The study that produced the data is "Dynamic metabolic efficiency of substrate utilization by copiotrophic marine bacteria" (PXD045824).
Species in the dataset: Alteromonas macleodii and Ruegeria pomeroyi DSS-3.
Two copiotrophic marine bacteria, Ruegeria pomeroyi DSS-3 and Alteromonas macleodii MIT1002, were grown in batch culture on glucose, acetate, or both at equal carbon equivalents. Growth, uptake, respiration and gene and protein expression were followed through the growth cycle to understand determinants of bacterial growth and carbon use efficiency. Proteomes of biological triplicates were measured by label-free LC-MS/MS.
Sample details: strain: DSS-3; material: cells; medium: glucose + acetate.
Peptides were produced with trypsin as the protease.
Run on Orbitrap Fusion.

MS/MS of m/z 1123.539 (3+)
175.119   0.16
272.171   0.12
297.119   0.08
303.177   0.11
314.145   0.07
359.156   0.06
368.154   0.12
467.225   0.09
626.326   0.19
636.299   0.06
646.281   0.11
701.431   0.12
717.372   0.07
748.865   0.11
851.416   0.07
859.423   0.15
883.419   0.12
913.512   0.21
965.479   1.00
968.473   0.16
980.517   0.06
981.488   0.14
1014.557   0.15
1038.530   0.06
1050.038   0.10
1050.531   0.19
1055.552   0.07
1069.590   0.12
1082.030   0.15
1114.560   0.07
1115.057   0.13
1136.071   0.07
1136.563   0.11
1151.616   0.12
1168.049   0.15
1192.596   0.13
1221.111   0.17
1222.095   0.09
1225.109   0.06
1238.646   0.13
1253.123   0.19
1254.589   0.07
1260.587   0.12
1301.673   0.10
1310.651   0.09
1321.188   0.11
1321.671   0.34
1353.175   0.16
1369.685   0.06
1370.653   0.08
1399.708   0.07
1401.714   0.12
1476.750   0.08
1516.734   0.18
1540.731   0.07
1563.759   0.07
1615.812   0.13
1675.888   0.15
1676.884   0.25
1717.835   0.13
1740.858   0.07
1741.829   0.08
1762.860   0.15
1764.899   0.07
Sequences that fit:
1. FGTSDGVSLGLGDGAVGIGPDM[Oxidation]RLDPQNPPEQR	good
PTMs: oxidation on M22; Chemical formula: C142H226N42O51S; Calculated mass: 3367.6103 Da; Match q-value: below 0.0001; Taxon: Ruegeria pomeroyi; Observed mass: 3367.595 Da; Residues the ladder does not order: F1-V7, S8-L9, G10-L11, G12-D13, G14-V16, G17-I18, G19-D21, M22-D25, P26-N28, P29-E31
Fragment matches:
175.12  y1
303.18  y2
359.16  int(SDGV)
626.33  y5
646.28  b7-H2O
748.87  y12++
851.42  y15-CH4SO++
883.42  y15++
965.48  y8
968.47  y17++
1050.04  y20-CH4SO++
1050.53  y20-CH4SO++ M+1
1082.03  y20++
1136.07  b24-H2O++
1136.56  b24-NH3++
1168.05  y22++
1221.11  y24-CH4SO++
1253.12  y24++
1353.18  y26++